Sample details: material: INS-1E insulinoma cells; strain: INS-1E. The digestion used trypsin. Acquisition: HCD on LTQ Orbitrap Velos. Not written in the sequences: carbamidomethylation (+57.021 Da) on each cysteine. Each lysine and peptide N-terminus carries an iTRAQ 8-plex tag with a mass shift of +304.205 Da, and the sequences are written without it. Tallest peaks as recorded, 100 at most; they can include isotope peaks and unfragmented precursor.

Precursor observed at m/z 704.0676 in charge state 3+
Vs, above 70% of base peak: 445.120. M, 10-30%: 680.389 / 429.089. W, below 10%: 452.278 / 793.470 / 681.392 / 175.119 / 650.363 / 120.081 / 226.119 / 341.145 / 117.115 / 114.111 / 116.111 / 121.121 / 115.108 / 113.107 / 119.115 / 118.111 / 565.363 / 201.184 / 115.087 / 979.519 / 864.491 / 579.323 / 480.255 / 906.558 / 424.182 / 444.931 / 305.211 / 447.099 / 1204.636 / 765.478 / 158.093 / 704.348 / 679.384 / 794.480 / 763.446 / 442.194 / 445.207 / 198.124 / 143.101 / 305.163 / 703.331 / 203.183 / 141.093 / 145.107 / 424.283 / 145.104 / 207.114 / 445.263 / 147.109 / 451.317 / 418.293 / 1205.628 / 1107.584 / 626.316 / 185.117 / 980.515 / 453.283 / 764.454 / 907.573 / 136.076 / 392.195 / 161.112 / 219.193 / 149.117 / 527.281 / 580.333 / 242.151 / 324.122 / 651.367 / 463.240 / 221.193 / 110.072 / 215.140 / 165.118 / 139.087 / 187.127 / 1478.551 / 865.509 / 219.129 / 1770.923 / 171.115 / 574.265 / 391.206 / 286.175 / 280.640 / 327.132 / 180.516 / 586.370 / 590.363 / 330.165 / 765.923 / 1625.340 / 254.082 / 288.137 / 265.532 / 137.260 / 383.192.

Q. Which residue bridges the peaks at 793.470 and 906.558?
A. Spacing 113.088 -> leucine or isoleucine (L/I), residue mass 113.084.

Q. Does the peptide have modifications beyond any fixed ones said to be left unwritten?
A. None.

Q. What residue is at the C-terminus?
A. Arginine, written R.

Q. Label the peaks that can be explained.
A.
y_1 +R	175.119
y_4 +ASF	480.255
y_5 +V	579.323
y_6 +A	650.363
y_7 +L	763.446
y_8 +T	864.491
y_9 +D	979.519
y_10 +Q	1107.584
y_11 +P	1204.636
b_1 +F	452.278
b_2 +L	565.363
b_3 +D	680.389
b_4 +L	793.470
b_5 +I	906.558
y_1-NH3	158.093
y_2-NH3	305.163
y_3-H2O	391.206
y_3-NH3	392.195
a_1	424.283
a_4	765.478
internal AVA	242.151
internal TLA	286.175
internal DTL	330.165
internal PQD	341.145
internal PQDT	442.194
internal PQDTLA	626.316
tag ion	305.211
tag reporter	113.107
tag reporter	114.111
tag reporter	115.108
tag reporter	116.111
tag reporter	117.115
tag reporter	118.111
tag reporter	119.115
tag reporter	121.121
b_1 iso1	453.283
y_5 iso1	580.333
y_6 iso1	651.367
b_3 iso1	681.392
y_7 iso1	764.454
b_4 iso1	794.480
y_8 iso1	865.509
b_5 iso1	907.573
y_9 iso1	980.515
y_11 iso1	1205.628

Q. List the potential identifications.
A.
* FLDLIPQDTLAVASFR: 99%

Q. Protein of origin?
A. Serine/threonine-protein kinase ATR (Atr, D3Z822, Rattus norvegicus), residues 1627 to 1642.

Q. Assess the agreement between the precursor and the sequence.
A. The calculated m/z comes out at 704.0665, for an error of +1.6 ppm.